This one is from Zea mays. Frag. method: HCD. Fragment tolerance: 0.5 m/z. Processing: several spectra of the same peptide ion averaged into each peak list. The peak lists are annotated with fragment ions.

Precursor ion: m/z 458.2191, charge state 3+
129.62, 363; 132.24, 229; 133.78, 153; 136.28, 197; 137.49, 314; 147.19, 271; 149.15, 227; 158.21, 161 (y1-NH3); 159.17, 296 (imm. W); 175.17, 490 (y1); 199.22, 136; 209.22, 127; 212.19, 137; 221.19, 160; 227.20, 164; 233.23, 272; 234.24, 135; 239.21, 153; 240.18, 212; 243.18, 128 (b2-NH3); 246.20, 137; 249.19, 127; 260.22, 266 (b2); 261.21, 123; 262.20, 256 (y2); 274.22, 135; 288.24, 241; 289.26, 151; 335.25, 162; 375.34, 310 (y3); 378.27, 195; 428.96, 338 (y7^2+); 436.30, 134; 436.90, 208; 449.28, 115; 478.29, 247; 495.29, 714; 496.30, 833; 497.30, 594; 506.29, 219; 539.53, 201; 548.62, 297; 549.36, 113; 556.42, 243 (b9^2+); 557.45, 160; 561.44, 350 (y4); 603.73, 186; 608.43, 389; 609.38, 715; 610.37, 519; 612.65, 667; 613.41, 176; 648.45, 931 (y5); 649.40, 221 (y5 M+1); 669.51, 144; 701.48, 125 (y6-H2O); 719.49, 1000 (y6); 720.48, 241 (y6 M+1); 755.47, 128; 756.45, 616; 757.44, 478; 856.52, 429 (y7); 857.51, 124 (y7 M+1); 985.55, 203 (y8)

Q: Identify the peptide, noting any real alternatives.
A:
- MQQEHASWLSR | high, 99%

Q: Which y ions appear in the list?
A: y1, y2, y3, y4, y5, y6, y7 and y8.

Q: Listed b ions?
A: b2 and b9.

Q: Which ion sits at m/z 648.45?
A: The ion at m/z 648.45 is y5, corresponding to the last 5 residues (SWLSR), charge 1+.

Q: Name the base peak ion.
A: What appears at m/z 719.49 is y6, namely the last 6 residues (ASWLSR), charge 1+.